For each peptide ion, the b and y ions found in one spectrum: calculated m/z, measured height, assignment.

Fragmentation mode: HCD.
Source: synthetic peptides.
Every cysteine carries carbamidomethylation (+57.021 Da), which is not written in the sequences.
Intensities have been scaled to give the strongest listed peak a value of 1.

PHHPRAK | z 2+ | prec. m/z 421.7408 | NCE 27
745.422 0.06 (y6+)
608.363 1.00 (y5+)
471.304 0.53 (y4+)
374.251 0.03 (y3+)
373.214 0.41 (y6++)
372.178 0.18 (b3+)
348.688 0.02 (b6++)
304.685 0.11 (y5++)
235.119 0.89 (b2+)
147.113 0.04 (y1+)

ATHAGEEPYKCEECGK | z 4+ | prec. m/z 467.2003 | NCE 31
1073.439 0.09 (y8+)
910.376 0.24 (y7+)
782.281 0.37 (y6+)
778.821 0.03 (y13++)
751.814 0.02 (b13++)
696.295 0.13 (b7+)
622.250 0.11 (y5+)
598.919 0.02 (y15+++)
585.750 1.00 (y9++)
567.252 0.49 (b6+)
565.236 0.01 (y14+++)
537.223 0.34 (y8++)
493.208 0.11 (y4+)
455.691 0.22 (y7++)
438.210 0.12 (b5+)
390.835 0.42 (y9+++)
381.188 0.12 (b4+)
364.165 0.19 (y3+)
348.651 0.04 (b7++)
310.151 0.20 (b3+)
284.130 0.06 (b6++)
204.134 0.12 (y2+)
173.092 0.02 (b2+)
147.113 0.06 (y1+)

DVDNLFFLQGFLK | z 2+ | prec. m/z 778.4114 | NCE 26
1112.650 0.10 (y9+)
999.566 1.00 (y8+)
964.477 0.08 (b8+)
852.498 0.78 (y7+)
705.429 0.49 (y6+)
704.325 0.09 (b6+)
592.345 0.34 (y5+)
557.257 0.67 (b5+)
464.287 0.55 (y4+)
444.173 0.47 (b4+)
407.265 0.16 (y3+)
330.130 0.29 (b3+)
260.197 0.23 (y2+)
215.103 0.56 (b2+)
147.113 0.21 (y1+)

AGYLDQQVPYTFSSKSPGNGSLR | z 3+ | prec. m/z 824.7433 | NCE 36
1696.865 0.04 (y16+)
1597.797 0.74 (y15+)
1500.744 0.09 (y14+)
1337.681 0.27 (y13+)
1236.633 0.33 (y12+)
1089.565 0.55 (y11+)
1002.533 0.37 (y10+)
915.501 0.24 (y9+)
848.936 0.12 (y16++)
799.402 0.72 (y15++)
787.406 0.87 (y8+)
776.357 0.04 (b7+)
750.876 0.10 (y14++)
700.374 1.00 (y7+)
669.344 0.22 (y13++)
648.299 0.07 (b6+)
618.820 0.07 (y12++)
603.321 0.07 (y6+)
546.299 0.04 (y5+)
545.286 0.05 (y11++)
520.240 0.11 (b5+)
458.254 0.03 (y9++)
432.257 0.08 (y4+)
405.213 0.06 (b4+)
375.235 0.03 (y3+)
350.690 0.04 (y7++)
292.129 0.80 (b3+)
288.203 0.03 (y2+)
175.119 0.16 (y1+)
129.066 0.07 (b2+)

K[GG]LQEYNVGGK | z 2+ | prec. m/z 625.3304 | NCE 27
1046.526 0.03 (b8+)
1007.516 0.26 (y9+)
989.505 0.18 (b7+)
894.432 1.00 (y8+)
890.437 0.06 (b6+)
776.394 0.07 (b5+)
766.373 0.39 (y7+)
637.330 0.19 (y6+)
613.330 0.08 (b4+)
484.288 0.18 (b3+)
474.267 0.11 (y5+)
360.224 0.10 (y4+)
356.229 0.28 (b2+)
261.156 0.29 (y3+)
204.134 0.08 (y2+)
147.113 0.05 (y1+)

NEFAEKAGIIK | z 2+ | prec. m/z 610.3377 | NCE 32
1105.625 0.02 (y10+)
960.479 0.07 (b9+)
829.514 0.05 (y8+)
758.477 0.04 (y7+)
719.336 0.03 (b6+)
629.434 0.07 (y6+)
553.316 0.10 (y10++)
501.340 1.00 (y5+)
488.795 0.06 (y9++)
430.302 0.58 (y4+)
415.261 0.13 (y8++)
373.281 0.09 (y3+)
260.197 0.61 (y2+)
244.093 0.05 (b2+)
147.113 0.72 (y1+)

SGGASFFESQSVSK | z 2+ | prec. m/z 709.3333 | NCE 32
1273.606 0.04 (y12+)
1216.584 0.05 (y11+)
1145.547 0.58 (y10+)
1058.515 0.52 (y9+)
911.447 1.00 (y8+)
783.331 0.02 (b8+)
764.378 0.54 (y7+)
654.288 0.02 (b7+)
635.336 0.49 (y6+)
548.304 0.10 (y5+)
507.220 0.05 (b6+)
456.227 0.02 (y8++)
420.245 0.29 (y4+)
360.151 0.13 (b5+)
333.213 0.09 (y3+)
273.119 0.28 (b4+)
234.145 0.36 (y2+)
202.082 0.93 (b3+)
147.113 0.11 (y1+)
145.061 0.15 (b2+)

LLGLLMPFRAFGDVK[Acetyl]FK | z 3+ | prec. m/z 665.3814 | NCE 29
1353.731 0.03 (y11+)
941.026 0.16 (y16++)
884.484 1.00 (y15++)
855.974 0.05 (y14++)
799.432 0.35 (y13++)
742.890 0.27 (y12++)
735.404 0.01 (y6+)
678.382 0.01 (y5+)
677.369 0.24 (y11++)
563.355 0.06 (y4+)
464.287 0.03 (y3+)
397.281 0.04 (b4+)
294.181 0.07 (y2+)
284.197 0.18 (b3+)
227.175 0.14 (b2+)
147.113 0.03 (y1+)

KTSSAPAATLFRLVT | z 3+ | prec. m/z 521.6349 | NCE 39
1088.646 0.02 (y10+)
991.594 0.04 (y9+)
920.556 0.14 (y8+)
849.519 0.31 (y7+)
815.426 0.09 (b9+)
748.472 0.43 (y6+)
714.378 0.18 (b8+)
672.885 0.04 (b13++)
643.341 0.46 (b7+)
635.388 1.00 (y5+)
616.343 0.21 (b12++)
572.304 0.02 (b6+)
488.319 0.20 (y4+)
475.251 0.86 (b5+)
404.214 0.04 (b4+)
357.693 0.02 (b8++)
322.174 0.02 (b7++)
317.182 0.01 (b3+)
286.656 0.12 (b6++)
230.150 0.04 (b2+)
219.134 0.03 (y2+)
120.066 0.30 (y1+)

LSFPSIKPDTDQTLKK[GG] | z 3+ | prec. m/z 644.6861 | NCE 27
1159.595 0.16 (y9+)
947.516 0.03 (y7+)
909.983 0.24 (y15++)
866.467 0.16 (y14++)
846.468 0.05 (y6+)
792.933 1.00 (y13++)
744.407 0.15 (y12++)
731.441 0.04 (y5+)
700.891 0.02 (y11++)
644.349 0.43 (y10++)
603.382 0.05 (y4+)
580.301 0.03 (y9++)
532.277 0.02 (b5+)
502.335 0.05 (y3+)
389.251 0.07 (y2+)
348.192 0.01 (b3+)
261.156 0.10 (y1+)
201.123 0.11 (b2+)

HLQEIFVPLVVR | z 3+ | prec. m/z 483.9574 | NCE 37
829.529 0.04 (y7+)
768.404 0.15 (b6+)
682.461 0.06 (y6+)
638.377 0.03 (b11++)
621.336 0.38 (b5+)
583.393 1.00 (y5+)
508.251 0.41 (b4+)
486.340 0.25 (y4+)
379.209 0.10 (b3+)
373.256 0.24 (y3+)
292.200 0.22 (y5++)
274.187 0.06 (y2+)
254.629 0.02 (b4++)
251.150 0.18 (b2+)
175.119 0.26 (y1+)